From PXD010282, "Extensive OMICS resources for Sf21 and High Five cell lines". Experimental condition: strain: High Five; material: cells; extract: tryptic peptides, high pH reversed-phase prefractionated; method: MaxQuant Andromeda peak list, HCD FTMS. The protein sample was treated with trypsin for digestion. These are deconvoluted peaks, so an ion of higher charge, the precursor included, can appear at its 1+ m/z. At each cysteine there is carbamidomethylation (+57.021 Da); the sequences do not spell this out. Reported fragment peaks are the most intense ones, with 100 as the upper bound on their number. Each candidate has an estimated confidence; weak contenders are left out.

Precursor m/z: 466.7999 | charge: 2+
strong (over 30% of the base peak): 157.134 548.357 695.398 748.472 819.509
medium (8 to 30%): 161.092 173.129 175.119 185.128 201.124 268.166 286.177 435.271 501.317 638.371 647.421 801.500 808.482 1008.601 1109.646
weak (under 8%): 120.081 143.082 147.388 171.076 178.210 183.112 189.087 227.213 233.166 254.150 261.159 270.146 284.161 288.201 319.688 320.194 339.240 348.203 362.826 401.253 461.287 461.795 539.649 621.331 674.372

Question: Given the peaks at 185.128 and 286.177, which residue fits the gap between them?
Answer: Observed difference: 101.049. Matching residue: threonine (T). Residue mass: 101.048.

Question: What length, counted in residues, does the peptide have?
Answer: Its length is 8 residues.

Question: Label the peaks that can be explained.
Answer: 175.12 [y1], 288.20 [y2], 435.27 [y3], 548.36 [y4], 647.42 [y5], 748.47 [y6], 819.51 [y7], 185.13 [b2], 286.18 [b3], 801.50 [y7-18], 401.25 [y7-18(2+)], 268.17 [b3-18], 157.13 [a2], 173.13 [int TV-28], 183.11 [int TV-18], 201.12 [int TV], 233.17 [int LF-28], 261.16 [int LF], 120.08 [imm(F)]

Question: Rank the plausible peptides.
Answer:
1) IATVLFLR, 95%
2) LATVLFIR, 5%
The sequence fits with Ile and with Leu.